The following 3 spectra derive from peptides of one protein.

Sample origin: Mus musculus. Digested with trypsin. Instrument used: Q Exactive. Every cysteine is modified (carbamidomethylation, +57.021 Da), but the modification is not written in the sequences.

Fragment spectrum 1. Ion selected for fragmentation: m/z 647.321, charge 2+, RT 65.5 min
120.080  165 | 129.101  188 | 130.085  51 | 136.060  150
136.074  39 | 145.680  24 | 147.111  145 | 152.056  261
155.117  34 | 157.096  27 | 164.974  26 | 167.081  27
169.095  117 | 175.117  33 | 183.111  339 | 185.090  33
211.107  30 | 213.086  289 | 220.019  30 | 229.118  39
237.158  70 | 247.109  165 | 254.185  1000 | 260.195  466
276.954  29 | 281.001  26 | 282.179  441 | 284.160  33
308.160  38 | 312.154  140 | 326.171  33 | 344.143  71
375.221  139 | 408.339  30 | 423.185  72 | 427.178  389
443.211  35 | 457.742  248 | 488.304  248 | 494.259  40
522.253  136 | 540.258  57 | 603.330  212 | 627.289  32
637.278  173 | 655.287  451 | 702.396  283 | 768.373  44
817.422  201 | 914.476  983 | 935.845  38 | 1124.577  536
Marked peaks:
y1 +K: 147.111
y2 +L: 260.195
y3 +D: 375.221
y4 +L: 488.304
y5 +D: 603.330
y6 +V: 702.396
y7 +D: 817.422
y8 +P: 914.476
y8 2+: 457.742
y1-H2O: 129.101
y1-NH3: 130.085
b2-H3PO4: 169.095
b3-H3PO4: 282.179
b5-H3PO4: 494.259
int PD-CO: 185.090
int PD: 213.086
int DL: 229.118
int PDV: 312.154
int LPD: 326.171
int DLD: 344.143
int PDVD: 427.178
int DVDL: 443.211
int PDVDL: 540.258
int PDVDLD: 655.287
Best match: VS[+79.9663]LPDVDLDLK
Confidence: firm, 99%

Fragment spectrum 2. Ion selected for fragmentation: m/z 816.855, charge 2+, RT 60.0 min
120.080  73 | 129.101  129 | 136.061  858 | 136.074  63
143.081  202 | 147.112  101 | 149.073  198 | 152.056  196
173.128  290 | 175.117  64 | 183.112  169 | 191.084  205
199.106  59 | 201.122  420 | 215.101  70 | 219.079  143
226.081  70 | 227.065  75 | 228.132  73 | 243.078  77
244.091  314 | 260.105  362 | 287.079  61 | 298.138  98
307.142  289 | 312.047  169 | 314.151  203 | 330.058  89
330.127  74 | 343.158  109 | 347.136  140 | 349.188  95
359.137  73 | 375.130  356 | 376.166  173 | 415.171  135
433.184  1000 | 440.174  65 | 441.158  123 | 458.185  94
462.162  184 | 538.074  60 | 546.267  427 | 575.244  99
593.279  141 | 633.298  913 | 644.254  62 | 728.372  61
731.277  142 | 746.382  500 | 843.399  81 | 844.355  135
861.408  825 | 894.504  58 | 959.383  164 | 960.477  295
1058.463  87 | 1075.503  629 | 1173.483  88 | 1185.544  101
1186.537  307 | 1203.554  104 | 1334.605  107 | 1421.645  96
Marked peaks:
y1 +K: 147.112
y2 +C: 307.142
y5 +LGS[+79.9663]: 644.254
y6 +S: 731.277
y7 +L: 844.355
y8 +D: 959.383
y9 +V: 1058.463
y10 +D: 1173.483
b2 +IS: 201.122
b5 +MQD: 575.244
y1-H2O: 129.101
y3-H3PO4: 376.166
y4-H3PO4: 433.184
y5-H3PO4: 546.267
y6-H3PO4: 633.298
y7-H3PO4: 746.382
y8-H3PO4: 861.408
y9-H3PO4: 960.477
y10-H3PO4: 1075.503
y11-H3PO4: 1203.554
y12-H3PO4: 1334.605
y13-H3PO4: 1421.645
b2-H2O: 183.112
b3-H2O: 314.151
a2: 173.128
int SM-CO: 191.084
int DV: 215.101
int SM: 219.079
int QD: 244.091
int MQ: 260.105
int DVD: 330.127
int QDV: 343.158
int SMQ: 347.136
int MQD: 375.130
int QDVD: 458.185
int SMQD: 462.162
Best match: ISMQDVDLSLGS[+79.9663]CK
Confidence: firm, 99%

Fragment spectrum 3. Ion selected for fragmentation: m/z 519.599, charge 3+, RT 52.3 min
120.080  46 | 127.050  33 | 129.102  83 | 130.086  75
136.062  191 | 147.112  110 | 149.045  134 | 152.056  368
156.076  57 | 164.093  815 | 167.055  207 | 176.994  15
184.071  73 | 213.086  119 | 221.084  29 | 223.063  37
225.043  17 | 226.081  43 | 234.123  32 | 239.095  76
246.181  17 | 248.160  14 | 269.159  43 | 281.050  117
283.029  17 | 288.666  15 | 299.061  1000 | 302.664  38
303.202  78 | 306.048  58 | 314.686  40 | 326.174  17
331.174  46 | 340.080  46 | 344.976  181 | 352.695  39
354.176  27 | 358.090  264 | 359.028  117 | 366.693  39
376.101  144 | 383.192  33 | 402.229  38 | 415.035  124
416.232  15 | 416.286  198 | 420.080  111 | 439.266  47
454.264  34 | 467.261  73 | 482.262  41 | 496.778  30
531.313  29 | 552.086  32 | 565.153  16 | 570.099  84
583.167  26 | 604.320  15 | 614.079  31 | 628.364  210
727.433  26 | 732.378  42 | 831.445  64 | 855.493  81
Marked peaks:
y1 +K: 147.112
y2 +V: 246.181
y3 +G: 303.202
y4 +I: 416.286
y5 +D: 531.313
y6 +P: 628.364
y6 2+: 314.686
y7 +V: 727.433
y9 +GA: 855.493
y10 2+ +H: 496.778
y1-H2O: 129.102
y1-NH3: 130.086
b2-H3PO4: 127.050
b3-H3PO4: 184.071
b5-H3PO4: 354.176
b6-H3PO4: 467.261
b7-H3PO4: 604.320
b7-H3PO4 2+: 302.664
b8-H3PO4 2+: 331.174
b9-H3PO4: 732.378
b9-H3PO4 2+: 366.693
b10-H3PO4: 831.445
int AVPD: 383.192
int PDIGV: 482.262
Best match: GS[+79.9663]GLGLHGAVPDIGVK
Confidence: firm, 99%

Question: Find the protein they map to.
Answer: AHNAK nucleoprotein (Ahnak, E9Q616).